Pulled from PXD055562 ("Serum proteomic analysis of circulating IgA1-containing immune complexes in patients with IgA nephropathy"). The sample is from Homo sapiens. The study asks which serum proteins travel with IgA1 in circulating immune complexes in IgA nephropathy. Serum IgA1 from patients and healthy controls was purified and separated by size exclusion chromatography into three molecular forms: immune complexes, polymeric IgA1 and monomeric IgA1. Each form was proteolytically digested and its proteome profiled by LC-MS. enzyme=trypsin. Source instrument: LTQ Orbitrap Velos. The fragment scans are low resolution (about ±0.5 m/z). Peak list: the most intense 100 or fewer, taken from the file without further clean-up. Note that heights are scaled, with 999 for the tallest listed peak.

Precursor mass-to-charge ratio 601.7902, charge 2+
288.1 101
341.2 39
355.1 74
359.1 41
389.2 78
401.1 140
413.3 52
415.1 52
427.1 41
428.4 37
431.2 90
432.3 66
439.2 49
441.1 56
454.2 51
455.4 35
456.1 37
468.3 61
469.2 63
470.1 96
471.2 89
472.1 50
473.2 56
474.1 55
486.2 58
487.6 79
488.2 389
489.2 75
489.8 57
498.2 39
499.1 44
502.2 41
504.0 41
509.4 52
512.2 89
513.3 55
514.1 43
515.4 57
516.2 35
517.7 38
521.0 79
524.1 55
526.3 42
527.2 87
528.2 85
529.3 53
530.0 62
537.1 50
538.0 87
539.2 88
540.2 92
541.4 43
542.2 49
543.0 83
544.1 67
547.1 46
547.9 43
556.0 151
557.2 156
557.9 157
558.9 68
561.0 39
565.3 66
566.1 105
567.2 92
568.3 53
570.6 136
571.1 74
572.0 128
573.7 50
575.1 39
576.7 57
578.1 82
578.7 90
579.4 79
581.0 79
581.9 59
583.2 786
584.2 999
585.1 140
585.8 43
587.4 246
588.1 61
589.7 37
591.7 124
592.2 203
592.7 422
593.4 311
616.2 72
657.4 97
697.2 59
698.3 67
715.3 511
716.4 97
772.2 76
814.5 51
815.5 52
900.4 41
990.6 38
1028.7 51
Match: GSDEVQVGQQR, 0.99
Modifications: none
Chemical formula: C47H79N17O20
Precursor error: -2.4 ppm
Matched intensity: 21%
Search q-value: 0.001
Observed mass: 1201.566 Da
Explained peaks:
b4	389.2
y3	431.2
b5-H2O or y4-H2O	470.1
y4 or b5	488.2
y5	587.4
precursor-H2O++	592.7
b6	616.2
y6	715.3
y6 13C	716.4
y7	814.5
b9	900.4